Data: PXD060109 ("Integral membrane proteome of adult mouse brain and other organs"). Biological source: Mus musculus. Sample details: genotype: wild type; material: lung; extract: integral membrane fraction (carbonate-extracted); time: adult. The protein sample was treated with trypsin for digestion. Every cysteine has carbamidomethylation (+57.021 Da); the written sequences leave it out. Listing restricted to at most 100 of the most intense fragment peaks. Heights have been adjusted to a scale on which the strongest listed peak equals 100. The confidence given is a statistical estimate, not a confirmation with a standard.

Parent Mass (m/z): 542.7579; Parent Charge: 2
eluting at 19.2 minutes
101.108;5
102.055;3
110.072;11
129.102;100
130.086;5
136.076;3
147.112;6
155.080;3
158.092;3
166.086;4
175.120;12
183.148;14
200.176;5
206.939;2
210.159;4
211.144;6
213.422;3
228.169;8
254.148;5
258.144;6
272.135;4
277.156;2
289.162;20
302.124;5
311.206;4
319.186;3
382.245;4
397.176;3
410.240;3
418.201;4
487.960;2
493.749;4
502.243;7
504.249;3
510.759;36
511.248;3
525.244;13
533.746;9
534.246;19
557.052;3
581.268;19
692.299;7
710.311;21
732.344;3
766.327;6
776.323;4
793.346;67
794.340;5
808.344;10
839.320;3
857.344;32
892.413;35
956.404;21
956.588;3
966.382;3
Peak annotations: 101.108 a1 | 102.055 immonium E | 136.076 immonium Y | 158.092 y1-NH3 | 175.120 y1 | 200.176 a2 | 210.159 b2-H2O | 211.144 b2-NH3 | 228.169 b2 | 272.135 y2-NH3 | 289.162 y2 | 311.206 b3-CH4SO | 418.201 y3 | 504.249 b4 | 510.759 p-CH4SO^2+ | 533.746 p-H2O^2+ | 534.246 p-NH3^2+ | 581.268 y4 | 692.299 y5-H2O | 710.311 y5 | 793.346 y6-CH4SO | 857.344 y6 | 892.413 y7-CH4SO | 956.404 y7
Peptide: KVM[Oxidation]EYENR (0.99)
Formula: C45H73N13O16S
Cleavages seen: 7 of 7
Species: Mus musculus
Observed mass: 1083.501 Da
Residues whose order the peaks leave open: none